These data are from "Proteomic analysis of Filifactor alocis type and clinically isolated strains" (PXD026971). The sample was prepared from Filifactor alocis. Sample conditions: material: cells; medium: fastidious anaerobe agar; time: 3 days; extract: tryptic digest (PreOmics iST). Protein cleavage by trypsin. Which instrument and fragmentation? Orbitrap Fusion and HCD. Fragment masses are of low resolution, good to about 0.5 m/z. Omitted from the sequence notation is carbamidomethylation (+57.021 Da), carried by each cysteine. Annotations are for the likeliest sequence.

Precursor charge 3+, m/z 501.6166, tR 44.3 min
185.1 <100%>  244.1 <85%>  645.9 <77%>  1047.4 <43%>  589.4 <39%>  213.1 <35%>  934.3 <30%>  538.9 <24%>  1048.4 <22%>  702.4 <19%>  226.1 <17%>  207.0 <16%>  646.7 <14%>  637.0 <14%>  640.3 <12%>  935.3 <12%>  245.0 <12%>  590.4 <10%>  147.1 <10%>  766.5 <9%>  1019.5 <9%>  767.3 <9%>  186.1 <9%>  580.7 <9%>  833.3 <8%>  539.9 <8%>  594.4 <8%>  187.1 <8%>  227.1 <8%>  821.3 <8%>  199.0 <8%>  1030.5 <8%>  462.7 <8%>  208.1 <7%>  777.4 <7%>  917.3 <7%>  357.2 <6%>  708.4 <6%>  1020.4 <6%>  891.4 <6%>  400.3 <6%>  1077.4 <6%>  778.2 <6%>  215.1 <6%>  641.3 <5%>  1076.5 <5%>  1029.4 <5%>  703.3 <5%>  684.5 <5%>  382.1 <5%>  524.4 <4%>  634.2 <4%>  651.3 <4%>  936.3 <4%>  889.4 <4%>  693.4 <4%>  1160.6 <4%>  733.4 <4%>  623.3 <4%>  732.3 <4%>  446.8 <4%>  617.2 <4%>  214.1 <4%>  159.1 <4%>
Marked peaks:
147.1 → y1
185.1 → a2
213.1 → b2
226.1 → y2-H2O
244.1 → y2
357.2 → y3
538.9 → y10²⁺
589.4 → y11²⁺
594.4 → b6-H2O
637.0 → y12-H2O²⁺
640.3 → y6
641.3 → y6 13C
645.9 → y12²⁺
693.4 → y13-H2O²⁺
702.4 → y13²⁺
708.4 → b7-H2O
777.4 → y7
891.4 → y8
1019.5 → y9
1020.4 → y9 13C
1076.5 → y10
1160.6 → y11-NH3
Shortlist:
- VILTGQNHGPEIPK (0.99)
Theoretical neutral mass: 1501.8253 Da
Protein's organism: Filifactor alocis
Precursor neutral mass: 1501.828 Da
Order taken from the database: G9-E11